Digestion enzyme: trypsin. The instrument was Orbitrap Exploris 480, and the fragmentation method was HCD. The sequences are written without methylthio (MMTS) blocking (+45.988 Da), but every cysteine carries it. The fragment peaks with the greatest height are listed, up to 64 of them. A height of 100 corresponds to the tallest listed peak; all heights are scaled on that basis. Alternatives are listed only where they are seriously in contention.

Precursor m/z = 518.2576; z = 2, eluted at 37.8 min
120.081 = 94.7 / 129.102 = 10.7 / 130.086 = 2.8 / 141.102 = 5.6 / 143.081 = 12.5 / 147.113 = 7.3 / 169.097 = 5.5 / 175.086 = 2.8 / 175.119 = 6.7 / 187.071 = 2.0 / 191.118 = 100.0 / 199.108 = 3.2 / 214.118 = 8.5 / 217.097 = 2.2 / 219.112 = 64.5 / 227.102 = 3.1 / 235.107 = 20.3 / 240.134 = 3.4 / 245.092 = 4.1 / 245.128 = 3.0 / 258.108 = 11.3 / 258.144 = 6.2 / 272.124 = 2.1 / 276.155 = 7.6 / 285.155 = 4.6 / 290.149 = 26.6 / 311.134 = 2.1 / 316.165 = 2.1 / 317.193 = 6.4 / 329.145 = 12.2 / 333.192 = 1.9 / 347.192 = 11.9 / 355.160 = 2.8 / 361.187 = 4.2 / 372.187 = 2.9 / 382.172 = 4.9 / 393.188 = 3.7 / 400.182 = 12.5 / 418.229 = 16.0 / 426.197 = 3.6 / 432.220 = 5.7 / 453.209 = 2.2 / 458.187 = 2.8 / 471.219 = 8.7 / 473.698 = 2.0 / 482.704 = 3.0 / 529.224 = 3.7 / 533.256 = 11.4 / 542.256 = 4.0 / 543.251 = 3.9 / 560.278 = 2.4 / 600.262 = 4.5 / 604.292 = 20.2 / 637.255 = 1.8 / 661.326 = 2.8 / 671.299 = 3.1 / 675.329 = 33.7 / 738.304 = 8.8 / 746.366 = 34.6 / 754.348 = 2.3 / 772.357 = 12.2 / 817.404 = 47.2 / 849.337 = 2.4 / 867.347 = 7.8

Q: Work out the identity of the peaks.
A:
m/z 147.113: y1
m/z 276.155: y2
m/z 347.192: y3
m/z 418.229: y4
m/z 533.256: y5
m/z 604.292: y6
m/z 675.329: y7
m/z 746.366: y8
m/z 817.404: y9
m/z 219.112: b2
m/z 290.149: b3
m/z 361.187: b4
m/z 432.220: b5
m/z 129.102: y1-H2O
m/z 130.086: y1-NH3
m/z 258.144: y2-H2O
m/z 191.118: a2
m/z 333.192: a4
m/z 143.081: internal AA
m/z 187.071: internal AD
m/z 214.118: internal AAA
m/z 258.108: internal AAD
m/z 272.124: internal AAE
m/z 285.155: internal AAAA
m/z 329.145: internal AAAD
m/z 120.081: imm. F

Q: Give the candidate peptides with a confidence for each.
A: AFAAAADAAEK [high]

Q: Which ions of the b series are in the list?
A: b2, b3, b4 and b5.

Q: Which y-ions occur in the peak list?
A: y1, y2, y3, y4, y5, y6, y7, y8 and y9.